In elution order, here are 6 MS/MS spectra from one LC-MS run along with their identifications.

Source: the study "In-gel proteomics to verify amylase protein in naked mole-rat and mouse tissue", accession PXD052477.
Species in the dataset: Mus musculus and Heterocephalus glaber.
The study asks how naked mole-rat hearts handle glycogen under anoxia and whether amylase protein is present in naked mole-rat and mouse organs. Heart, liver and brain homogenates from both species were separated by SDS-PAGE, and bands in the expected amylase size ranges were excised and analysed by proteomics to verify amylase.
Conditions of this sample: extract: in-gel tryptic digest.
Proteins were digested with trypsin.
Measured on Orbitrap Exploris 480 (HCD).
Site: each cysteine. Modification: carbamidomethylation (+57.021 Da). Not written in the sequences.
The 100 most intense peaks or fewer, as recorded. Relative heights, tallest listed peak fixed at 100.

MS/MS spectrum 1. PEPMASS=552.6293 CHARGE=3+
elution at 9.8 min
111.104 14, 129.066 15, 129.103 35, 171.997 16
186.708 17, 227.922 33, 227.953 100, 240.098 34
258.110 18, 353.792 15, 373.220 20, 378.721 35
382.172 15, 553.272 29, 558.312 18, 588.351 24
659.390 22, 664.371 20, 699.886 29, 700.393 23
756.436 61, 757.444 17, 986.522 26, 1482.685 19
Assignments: 373.220 is y3 +PTR, 588.351 is y5 +SK, 659.390 is y6 +A, 756.436 is y7 +P, 378.721 is y7²⁺, 986.522 is y9 +ET, 664.371 is y13²⁺, 699.886 is y14²⁺ +A, 258.110 is b2 +EQ, 240.098 is b2-H2O, 382.172 is b4-H2O, 700.393 is y14²⁺ iso1, 757.444 is y7 iso1
Proposed peptides:
1. EQAAAAKETPASKPTR (90%)
Intensity explained: 53%
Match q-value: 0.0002

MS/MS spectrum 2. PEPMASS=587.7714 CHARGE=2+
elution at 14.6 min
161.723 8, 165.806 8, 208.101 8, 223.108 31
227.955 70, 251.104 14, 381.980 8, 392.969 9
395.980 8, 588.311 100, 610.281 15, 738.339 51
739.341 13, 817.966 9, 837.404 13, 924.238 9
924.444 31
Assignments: 610.281 is y6, 738.339 is y8 +GA, 837.404 is y9 +V, 924.444 is y10 +S, 251.104 is b2 +SY, 223.108 is a2, 739.341 is y8 iso1
Proposed peptides:
1. SYSVGASSSSSR (90%)
Intensity explained: 41%
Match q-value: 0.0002

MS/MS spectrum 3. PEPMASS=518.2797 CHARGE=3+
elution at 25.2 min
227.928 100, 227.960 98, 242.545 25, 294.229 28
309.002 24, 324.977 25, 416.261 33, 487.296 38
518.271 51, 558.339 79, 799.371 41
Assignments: 416.261 is y4, 487.296 is y5 +A, 558.339 is y6 +A, 799.371 is b8
Proposed peptides:
1. QGEREAAGPVAAAVAR (90%)
Intensity explained: 35%
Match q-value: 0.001

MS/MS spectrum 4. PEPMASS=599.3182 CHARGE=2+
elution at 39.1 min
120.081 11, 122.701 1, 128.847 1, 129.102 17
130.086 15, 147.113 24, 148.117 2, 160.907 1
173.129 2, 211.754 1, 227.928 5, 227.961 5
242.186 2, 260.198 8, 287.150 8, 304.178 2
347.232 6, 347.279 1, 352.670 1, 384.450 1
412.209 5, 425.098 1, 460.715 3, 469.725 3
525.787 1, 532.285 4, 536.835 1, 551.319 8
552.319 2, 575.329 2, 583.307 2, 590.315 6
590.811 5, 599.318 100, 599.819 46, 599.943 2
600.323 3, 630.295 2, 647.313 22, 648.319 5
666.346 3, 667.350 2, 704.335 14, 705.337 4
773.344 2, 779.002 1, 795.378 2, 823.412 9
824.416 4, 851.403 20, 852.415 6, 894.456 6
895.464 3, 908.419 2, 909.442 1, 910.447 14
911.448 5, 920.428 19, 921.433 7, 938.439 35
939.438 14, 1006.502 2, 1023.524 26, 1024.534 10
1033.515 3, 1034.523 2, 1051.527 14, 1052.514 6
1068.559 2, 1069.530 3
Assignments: 147.113 is y1 +K, 260.198 is y2 +L, 347.232 is y3 +S, 551.319 is y5 +GF, 666.346 is y6 +D, 795.378 is y7 +E, 894.456 is y8 +V, 525.787 is y9²⁺ +R, 304.178 is b2 +FR, 532.285 is b4 +VE, 647.313 is b5 +D, 704.335 is b6 +G, 352.670 is b6²⁺, 851.403 is b7 +F, 938.439 is b8 +S, 469.725 is b8²⁺, 1051.527 is b9 +L, 129.102 is y1-H2O, 130.086 is y1-NH3, 242.186 is y2-H2O, 287.150 is b2-NH3, 630.295 is b5-NH3, 920.428 is b8-H2O, 460.715 is b8-H2O²⁺, 1033.515 is b9-H2O, 823.412 is a7, 910.447 is a8, 1023.524 is a9, 590.315 is prec-H2O²⁺, 599.318 is prec²⁺, 120.081 is Imm-F, 148.117 is y1 iso1, 552.319 is y5 iso1, 590.811 is prec-H2O²⁺ iso1, 599.819 is prec²⁺ iso1, 600.323 is prec²⁺ iso2, 648.319 is b5 iso1, 667.350 is y6 iso1, 705.337 is b6 iso1, 824.416 is a7 iso1, 895.464 is y8 iso1, 911.448 is a8 iso1, 921.433 is b8-H2O iso1, 939.438 is b8 iso1, 1024.534 is a9 iso1, 1034.523 is b9-H2O iso1
Proposed peptides:
1. FRVEDGFSLK (99%)
Intensity explained: 90%
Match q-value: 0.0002

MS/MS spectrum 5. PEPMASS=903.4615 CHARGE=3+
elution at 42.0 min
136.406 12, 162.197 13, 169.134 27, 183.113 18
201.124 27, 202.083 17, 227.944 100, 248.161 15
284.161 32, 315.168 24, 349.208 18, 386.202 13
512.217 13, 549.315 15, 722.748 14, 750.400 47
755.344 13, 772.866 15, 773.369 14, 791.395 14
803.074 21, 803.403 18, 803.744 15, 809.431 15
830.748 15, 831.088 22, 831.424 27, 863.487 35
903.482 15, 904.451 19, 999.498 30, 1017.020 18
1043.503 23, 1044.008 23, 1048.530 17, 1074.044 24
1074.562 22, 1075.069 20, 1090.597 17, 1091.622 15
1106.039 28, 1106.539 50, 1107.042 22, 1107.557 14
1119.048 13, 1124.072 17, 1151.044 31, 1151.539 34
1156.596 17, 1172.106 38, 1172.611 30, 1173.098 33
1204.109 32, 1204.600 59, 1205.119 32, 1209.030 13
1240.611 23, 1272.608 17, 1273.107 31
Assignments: 248.161 is y2 +TK, 349.208 is y3 +T, 549.315 is y5 +SI, 750.400 is y7 +NS, 863.487 is y8 +I, 1090.597 is y10 +NI, 1048.530 is y18²⁺, 1106.039 is y19²⁺ +D, 1204.109 is y21²⁺ +PV, 803.074 is y21³⁺, 201.124 is b2 +IS, 1074.044 is y19-CH4SO²⁺, 1172.106 is y21-CH4SO²⁺, 183.113 is b2-H2O, 284.161 is b3-H2O, 1272.608 is b23-H2O²⁺, 1273.107 is b23-NH3²⁺, 315.168 is INS internal, 803.403 is y21³⁺ iso1, 803.744 is y21³⁺ iso2, 1106.539 is y19²⁺ iso1, 1107.042 is y19²⁺ iso2, 1172.611 is y21-CH4SO²⁺ iso1, 1204.600 is y21²⁺ iso1
Proposed peptides:
1. ISTPVDVNNRDM[Oxidation]M[Oxidation]LNIINSSITTK (90%)
Intensity explained: 46%
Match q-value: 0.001

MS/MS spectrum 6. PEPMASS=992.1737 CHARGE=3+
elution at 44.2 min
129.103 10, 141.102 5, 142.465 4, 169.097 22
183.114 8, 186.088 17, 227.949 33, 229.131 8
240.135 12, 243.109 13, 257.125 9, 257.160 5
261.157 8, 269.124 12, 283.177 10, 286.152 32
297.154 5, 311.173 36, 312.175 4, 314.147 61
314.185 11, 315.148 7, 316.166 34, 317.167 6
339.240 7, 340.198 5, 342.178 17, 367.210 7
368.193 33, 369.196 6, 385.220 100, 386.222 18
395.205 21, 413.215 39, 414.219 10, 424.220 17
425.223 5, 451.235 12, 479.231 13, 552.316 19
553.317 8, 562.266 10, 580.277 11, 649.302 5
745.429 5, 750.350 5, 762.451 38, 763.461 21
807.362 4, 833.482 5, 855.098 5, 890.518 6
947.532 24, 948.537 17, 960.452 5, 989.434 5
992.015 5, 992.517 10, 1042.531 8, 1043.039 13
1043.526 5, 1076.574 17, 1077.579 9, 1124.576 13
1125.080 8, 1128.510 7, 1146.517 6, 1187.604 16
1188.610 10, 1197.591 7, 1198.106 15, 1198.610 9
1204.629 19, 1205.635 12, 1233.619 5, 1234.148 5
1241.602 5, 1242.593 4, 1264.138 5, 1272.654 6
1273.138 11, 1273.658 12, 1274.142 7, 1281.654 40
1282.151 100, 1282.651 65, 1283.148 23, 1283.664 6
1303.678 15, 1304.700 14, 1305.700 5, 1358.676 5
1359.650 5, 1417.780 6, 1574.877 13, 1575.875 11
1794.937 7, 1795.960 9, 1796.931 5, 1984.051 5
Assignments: 261.157 is y2 +NK, 424.220 is y3 +Y, 552.316 is y4 +K, 762.451 is y6 +PI, 833.482 is y7 +A, 890.518 is y8 +G, 947.532 is y9 +G, 1076.574 is y10 +E, 1204.629 is y11 +Q, 1303.678 is y12 +V, 1574.877 is y15 +GTL, 1794.937 is y17 +GY, 1042.531 is y20²⁺ +TST, 1197.591 is y22²⁺ +FY, 1281.654 is y24²⁺ +PA, 186.088 is b3 +AGG, 257.125 is b4 +A, 314.147 is b5 +G, 413.215 is b6 +V, 129.103 is y1-H2O, 745.429 is y6-NH3, 1187.604 is y11-NH3, 1272.654 is y24-H2O²⁺, 1273.138 is y24-NH3²⁺, 395.205 is b6-H2O, 229.131 is a4, 286.152 is a5, 385.220 is a6, 243.109 is GGAG internal, 316.166 is PAF internal, 339.240 is PIK internal, 479.231 is PAFY internal, 580.277 is PAFYT internal, 315.148 is b5 iso1, 317.167 is PAF internal iso1, 386.222 is a6 iso1, 414.219 is b6 iso1, 425.223 is y3 iso1, 553.317 is y4 iso1, 763.461 is y6 iso1, 948.537 is y9 iso1, 1043.039 is y20²⁺ iso1, 1077.579 is y10 iso1, 1188.610 is y11-NH3 iso1, 1205.635 is y11 iso1, 1282.151 is y24²⁺ iso1, 1282.651 is y24²⁺ iso2, 1283.148 is y24²⁺ iso3, 1575.875 is y15 iso1
Proposed peptides:
1. AGGAGVPAFYTSTGYGTLVQEGGAPIKYNK (99%)
Intensity explained: 68%
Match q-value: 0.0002